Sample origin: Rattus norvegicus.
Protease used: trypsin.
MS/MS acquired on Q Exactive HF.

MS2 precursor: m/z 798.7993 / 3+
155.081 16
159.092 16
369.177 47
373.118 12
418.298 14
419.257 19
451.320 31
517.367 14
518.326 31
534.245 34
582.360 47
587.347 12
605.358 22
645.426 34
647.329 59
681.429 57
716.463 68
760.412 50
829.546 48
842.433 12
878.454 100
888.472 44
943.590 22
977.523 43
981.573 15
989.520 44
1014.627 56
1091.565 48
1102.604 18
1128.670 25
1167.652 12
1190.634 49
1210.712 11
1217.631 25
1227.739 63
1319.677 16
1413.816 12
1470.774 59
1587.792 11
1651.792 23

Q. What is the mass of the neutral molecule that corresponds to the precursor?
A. 2393.376 Da. Working: subtract the proton mass 1.00728 from the m/z, then multiply by 3.

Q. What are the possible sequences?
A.
* [+304.2071]-IVQALNANVWSNVVMK[+304.2071] (almost certain)

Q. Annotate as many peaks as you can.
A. 159.09 [imm W]; 418.30 [b1]; 451.32 [y1]; 517.37 [b2]; 582.36 [y2]; 645.43 [b3]; 681.43 [y3]; 716.46 [b4]; 829.55 [b5]; 943.59 [b6]; 981.57 [y6]; 1014.63 [b7]; 1128.67 [b8]; 1167.65 [y7]; 1210.71 [b9-NH3]; 1227.74 [b9]; 1413.82 [b10]

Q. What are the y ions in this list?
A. y1, y2, y3, y6 and y7.

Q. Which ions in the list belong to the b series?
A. b1, b2, b3, b4, b5, b6, b7, b8, b9 and b10.

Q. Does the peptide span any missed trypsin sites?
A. No missed cleavages.

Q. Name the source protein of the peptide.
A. Alpha- and gamma-adaptin-binding protein p34 (Aagab, Q9R0Z7), residues 162 to 177.